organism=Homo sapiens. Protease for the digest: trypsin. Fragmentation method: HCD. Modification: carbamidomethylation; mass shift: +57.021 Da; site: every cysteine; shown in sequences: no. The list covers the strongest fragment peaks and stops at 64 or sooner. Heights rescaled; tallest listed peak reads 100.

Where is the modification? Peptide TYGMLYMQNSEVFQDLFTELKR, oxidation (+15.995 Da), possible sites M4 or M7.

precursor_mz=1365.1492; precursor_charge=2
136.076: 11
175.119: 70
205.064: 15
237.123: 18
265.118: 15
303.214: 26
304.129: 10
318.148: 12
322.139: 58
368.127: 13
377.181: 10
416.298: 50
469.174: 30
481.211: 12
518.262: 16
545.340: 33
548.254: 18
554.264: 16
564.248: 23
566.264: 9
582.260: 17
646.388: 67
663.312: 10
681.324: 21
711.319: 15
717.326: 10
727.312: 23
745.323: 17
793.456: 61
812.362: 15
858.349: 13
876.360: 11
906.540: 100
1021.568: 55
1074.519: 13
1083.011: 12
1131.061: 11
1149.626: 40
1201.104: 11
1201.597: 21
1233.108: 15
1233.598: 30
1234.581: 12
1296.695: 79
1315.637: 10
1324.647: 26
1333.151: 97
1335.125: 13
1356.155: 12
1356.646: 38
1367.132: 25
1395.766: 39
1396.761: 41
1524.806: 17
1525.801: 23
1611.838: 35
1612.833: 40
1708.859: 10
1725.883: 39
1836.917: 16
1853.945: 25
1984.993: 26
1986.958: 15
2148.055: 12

Site: M4. Peptide: TYGM[Oxidation]LYMQNSEVFQDLFTELKR. The evidence from b4+ at 469.174, b5+ at 582.260 and y16+ at 1984.993 fits M4 and not M7.

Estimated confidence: very high
Explained peaks: 906.540 y7+, 1333.151 parent-CH4SO++, 1296.695 y10+, 175.119 y1+, 646.388 y5+, 793.456 y6+, 322.139 b3+, 1021.568 y8+, 416.298 y3+, 1396.761 y11+ isotope, 1612.833 y13+ isotope, 1149.626 y9+, 1395.766 y11+, 1725.883 y14+, 1356.646 parent-NH3++, 1611.838 y13+, 545.340 y4+, 469.174 b4+, 1984.993 y16+, 303.214 y2+, 1853.945 y15+, 1525.801 y12+ isotope, 564.248 b5-H2O+, 727.312 b6-H2O+, 681.324 b6-CH4SO+, 237.123 a2+, 1524.806 y12+, 582.260 b5+, 745.323 b6+, 554.264 a5+, 1836.917 y15-NH3+, 518.262 b5-CH4SO+, 812.362 b7-CH4SO+, 205.064 GM[Oxidation] internal, 265.118 b2+, 858.349 b7-H2O+, 368.127 YGM[Oxidation] internal, 1074.519 y17++, 1356.155 parent-H2O++, 2148.055 y17+, 481.211 YGM[Oxidation]L internal, 318.148 GM[Oxidation]L internal, 876.360 b7+, 136.076 imm Y, 1131.061 y18++, 717.326 a6+, 1708.859 y14-NH3+, 304.129 b3-H2O+